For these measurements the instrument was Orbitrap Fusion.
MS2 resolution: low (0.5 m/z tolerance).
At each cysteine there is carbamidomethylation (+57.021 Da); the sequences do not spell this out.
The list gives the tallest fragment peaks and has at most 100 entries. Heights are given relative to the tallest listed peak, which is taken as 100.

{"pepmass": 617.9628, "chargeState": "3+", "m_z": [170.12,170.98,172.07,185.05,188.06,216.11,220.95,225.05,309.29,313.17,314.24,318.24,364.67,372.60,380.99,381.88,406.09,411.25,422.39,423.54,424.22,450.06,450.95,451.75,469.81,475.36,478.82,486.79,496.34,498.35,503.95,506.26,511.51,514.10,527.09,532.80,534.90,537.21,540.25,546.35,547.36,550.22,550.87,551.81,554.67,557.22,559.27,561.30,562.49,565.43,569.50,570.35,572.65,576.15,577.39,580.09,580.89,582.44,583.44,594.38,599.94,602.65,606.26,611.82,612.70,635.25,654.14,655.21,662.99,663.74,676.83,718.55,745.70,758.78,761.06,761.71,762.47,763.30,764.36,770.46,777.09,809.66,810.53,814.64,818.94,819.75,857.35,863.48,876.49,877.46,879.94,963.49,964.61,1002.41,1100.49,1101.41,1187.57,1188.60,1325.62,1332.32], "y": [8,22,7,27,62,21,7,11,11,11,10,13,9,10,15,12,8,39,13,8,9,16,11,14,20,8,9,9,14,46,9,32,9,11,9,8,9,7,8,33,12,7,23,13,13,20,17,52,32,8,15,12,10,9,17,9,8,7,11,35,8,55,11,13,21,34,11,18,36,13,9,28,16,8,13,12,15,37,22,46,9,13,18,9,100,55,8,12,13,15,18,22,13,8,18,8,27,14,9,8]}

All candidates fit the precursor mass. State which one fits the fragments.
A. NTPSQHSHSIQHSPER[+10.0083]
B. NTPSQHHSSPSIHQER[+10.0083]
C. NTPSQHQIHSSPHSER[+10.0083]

It is A, NTPSQHSHSIQHSPER[+10.0083].

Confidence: 99%
Peak labels: y1 185.05, a2 188.06, b2 216.11, b3 313.17, y5++ 318.24, y3 411.25, y4 498.35, y14+++ 546.35, y9++ 550.87, y10++ 594.38, y5 635.25, y11++ 662.99, y6 763.30, y6 M+1 764.36, y13++ 770.46, y14++ 818.94, y7 876.49, y8 963.49, y8 M+1 964.61, y9 1100.49, y9 M+1 1101.41, y10 1187.57, y10 M+1 1188.60